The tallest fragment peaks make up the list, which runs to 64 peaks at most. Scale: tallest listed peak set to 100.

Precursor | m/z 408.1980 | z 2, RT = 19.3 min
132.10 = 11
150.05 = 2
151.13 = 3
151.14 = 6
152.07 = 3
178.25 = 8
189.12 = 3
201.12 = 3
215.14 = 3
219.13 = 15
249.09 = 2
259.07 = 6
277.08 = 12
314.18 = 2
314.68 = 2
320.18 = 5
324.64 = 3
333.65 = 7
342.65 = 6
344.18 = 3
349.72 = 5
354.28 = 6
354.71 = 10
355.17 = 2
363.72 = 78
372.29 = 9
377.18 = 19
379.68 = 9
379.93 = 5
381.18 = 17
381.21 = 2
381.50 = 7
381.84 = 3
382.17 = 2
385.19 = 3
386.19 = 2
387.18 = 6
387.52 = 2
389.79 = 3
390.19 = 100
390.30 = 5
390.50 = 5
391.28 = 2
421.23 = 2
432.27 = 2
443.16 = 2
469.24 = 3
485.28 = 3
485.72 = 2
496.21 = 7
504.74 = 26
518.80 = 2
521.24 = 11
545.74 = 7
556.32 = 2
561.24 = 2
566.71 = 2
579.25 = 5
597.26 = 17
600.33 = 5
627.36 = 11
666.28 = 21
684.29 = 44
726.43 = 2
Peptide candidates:
* DHAATTSL	confident, 98%
Chemical formula: C33H54N10O14 | Mass error: -0.8 ppm
Assignments:
- 132.10: y1
- 201.12: y2-H2O
- 219.13: y2
- 320.18: y3
- 333.65: b7-H2O^2+
- 342.65: b7^2+
- 421.23: y4
- 496.21: b5
- 579.25: b6-H2O
- 597.26: b6
- 666.28: b7-H2O
- 684.29: b7

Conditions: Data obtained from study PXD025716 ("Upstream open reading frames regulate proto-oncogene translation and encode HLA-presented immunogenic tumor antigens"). The sample was prepared from Homo sapiens. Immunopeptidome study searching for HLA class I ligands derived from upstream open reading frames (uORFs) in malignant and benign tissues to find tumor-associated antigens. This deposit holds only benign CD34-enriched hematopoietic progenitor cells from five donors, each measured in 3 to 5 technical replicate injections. Experimental condition: material: CD34-enriched hematopoietic progenitor cells from mobilized blood; clinical group: benign (no hematological malignancy); extract: HLA class I peptides (W6/32 immunoaffinity); method: nano-LC-MS/MS, Orbitrap Fusion Lumos, CID, positive. The samples were not digested with a protease. Ions fragmented via CID.